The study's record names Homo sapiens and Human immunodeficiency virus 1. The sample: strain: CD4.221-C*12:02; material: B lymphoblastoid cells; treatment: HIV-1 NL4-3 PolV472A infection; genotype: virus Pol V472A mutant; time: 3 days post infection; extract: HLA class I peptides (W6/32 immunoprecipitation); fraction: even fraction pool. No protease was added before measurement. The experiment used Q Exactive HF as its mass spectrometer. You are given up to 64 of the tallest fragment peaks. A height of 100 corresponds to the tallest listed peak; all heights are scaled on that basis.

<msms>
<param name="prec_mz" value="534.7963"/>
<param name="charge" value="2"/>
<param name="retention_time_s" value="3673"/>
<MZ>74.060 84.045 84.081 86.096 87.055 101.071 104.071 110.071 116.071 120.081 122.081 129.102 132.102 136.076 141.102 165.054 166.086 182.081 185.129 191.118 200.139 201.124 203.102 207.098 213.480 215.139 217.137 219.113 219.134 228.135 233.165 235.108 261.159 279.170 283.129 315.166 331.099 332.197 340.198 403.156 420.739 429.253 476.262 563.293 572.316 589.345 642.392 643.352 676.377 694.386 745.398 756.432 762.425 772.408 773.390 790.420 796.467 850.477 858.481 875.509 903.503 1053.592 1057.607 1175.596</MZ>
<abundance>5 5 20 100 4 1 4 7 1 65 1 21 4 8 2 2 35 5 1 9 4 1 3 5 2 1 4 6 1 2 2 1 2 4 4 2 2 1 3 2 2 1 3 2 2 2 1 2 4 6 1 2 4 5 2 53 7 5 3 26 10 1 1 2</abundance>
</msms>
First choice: FATRLSNIF
Certainty: 80%
Close rivals: FATRISNIF (20%)
Fragment matches, taking the likeliest candidate: 74.06 = Imm-T; 86.10 = Imm-L/I; 87.06 = Imm-N; 120.08 = Imm-F; 166.09 = y1; 191.12 = a2; 200.14 = NI-CO internal; 201.12 = LS internal; 219.11 = b2; 228.14 = NI internal; 261.16 = y2-H2O; 279.17 = y2; 315.17 = LSN internal; 476.26 = b4; 572.32 = b5-NH3; 589.35 = b5; 676.38 = b6; 762.43 = a7; 772.41 = b7-H2O; 773.39 = b7-NH3; 790.42 = b7; 850.48 = y7; 875.51 = a8; 903.50 = b8